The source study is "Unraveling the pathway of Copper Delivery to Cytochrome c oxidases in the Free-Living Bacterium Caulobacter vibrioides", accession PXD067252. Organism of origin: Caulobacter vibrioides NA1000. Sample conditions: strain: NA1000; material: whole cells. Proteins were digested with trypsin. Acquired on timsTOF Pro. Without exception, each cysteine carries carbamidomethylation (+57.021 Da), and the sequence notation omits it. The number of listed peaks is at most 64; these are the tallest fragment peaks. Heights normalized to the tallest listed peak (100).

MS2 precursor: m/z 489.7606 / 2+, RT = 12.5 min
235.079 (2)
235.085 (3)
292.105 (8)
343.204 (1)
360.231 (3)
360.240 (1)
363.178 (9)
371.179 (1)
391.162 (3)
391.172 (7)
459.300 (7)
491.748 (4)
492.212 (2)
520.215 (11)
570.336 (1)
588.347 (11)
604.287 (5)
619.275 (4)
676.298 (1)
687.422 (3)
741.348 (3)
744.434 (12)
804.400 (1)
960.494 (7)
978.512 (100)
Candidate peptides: {"HN(-nh3)GVEVGKR": 0.75}
Precursor neutral mass: 977.507 Da
Matched peaks: 235.09 b2, 292.11 b3, 343.20 y3-NH3, 360.23 y3, 363.18 a4, 391.17 b4, 459.30 y4, 520.22 b5, 570.34 y5-H2O, 588.35 y5, 619.28 b6, 676.30 b7, 687.42 y6, 744.43 y7, 804.40 b8, 978.51 p